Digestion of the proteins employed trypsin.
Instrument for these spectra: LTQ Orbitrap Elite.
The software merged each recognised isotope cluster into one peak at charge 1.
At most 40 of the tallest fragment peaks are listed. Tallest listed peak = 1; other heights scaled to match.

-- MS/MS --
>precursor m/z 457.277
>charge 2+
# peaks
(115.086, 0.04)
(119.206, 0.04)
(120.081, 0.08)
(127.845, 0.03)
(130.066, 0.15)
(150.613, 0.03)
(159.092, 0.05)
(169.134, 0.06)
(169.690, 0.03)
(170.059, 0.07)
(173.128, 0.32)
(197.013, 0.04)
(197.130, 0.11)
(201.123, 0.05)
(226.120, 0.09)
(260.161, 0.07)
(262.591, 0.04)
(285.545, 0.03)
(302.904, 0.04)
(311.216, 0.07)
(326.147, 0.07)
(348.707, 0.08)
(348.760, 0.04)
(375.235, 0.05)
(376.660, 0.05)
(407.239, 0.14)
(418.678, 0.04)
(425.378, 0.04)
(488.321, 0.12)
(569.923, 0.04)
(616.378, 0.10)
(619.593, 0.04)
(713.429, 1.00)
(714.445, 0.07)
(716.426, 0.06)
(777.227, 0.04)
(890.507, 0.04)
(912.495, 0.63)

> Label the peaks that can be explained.
y6: 713.429
a2: 173.128
y4: 488.321
y5: 616.378
PQ internal: 226.120
y6-NH3^2+: 348.707
y3: 375.235
b2: 201.123

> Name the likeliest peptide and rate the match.
SLPQLLSR
How sure: 95%

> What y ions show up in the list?
y3, y4, y5 and y6.